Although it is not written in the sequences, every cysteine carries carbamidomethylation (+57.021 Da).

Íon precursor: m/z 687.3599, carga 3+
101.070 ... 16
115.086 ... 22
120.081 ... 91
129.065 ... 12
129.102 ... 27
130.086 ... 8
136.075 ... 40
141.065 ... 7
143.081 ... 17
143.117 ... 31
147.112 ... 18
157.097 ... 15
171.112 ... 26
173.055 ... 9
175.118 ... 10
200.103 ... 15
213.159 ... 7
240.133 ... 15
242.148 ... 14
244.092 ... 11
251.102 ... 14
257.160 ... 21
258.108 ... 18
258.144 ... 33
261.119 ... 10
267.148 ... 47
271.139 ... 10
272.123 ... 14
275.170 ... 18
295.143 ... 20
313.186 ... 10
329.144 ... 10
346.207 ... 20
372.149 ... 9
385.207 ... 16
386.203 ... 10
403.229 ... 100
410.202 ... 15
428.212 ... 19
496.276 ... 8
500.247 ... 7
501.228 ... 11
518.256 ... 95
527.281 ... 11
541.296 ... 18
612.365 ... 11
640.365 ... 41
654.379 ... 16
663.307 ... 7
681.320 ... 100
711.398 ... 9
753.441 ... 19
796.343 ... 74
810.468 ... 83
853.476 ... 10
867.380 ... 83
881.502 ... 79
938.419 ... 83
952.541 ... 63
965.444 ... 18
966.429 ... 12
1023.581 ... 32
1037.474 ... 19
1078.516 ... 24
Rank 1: VGVGDVLIGAAAVAADYN[Deamidated]GAQK (99%)
Precursor error: -0.3 ppm
Share of listed intensity explained: 79%
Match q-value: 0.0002
Measured neutral mass: 2059.058 Da
Interpreted peaks: 147.112 (y1), 275.170 (y2), 346.207 (y3), 403.229 (y4), 518.256 (y5), 681.320 (y6), 796.343 (y7), 867.380 (y8), 938.419 (y9), 157.097 (b2), 313.186 (b4), 428.212 (b5), 527.281 (b6), 640.365 (b7), 753.441 (b8), 810.468 (b9), 881.502 (b10), 952.541 (b11), 1023.581 (b12), 130.086 (y1-NH3), 257.160 (y2-H2O), 258.144 (y2-NH3), 386.203 (y4-NH3), 501.228 (y5-NH3), 410.202 (b5-H2O), 129.102 (a2), 612.365 (a7), 115.086 (int. AA-CO), 129.065 (int. GA), 143.081 (int. AA), 143.117 (int. IG-CO), 171.112 (int. IG), 173.055 (int. GD), 200.103 (int. AQ), 213.159 (int. VL), 242.148 (int. IGA), 244.092 (int. N[Deamidated]GA), 258.108 (int. AAD), 271.139 (int. GAAA), 272.123 (int. VGD), 329.144 (int. GVGD), 372.149 (int. N[Deamidated]GAQ), 385.207 (int. GDVL), 101.070 (immonium Q), 136.075 (immonium Y)

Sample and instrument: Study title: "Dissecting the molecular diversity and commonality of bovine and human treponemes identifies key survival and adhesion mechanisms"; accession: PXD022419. Sample details: material: cell pellet. Peptides were produced with trypsin as the protease. The data come from Q Exactive.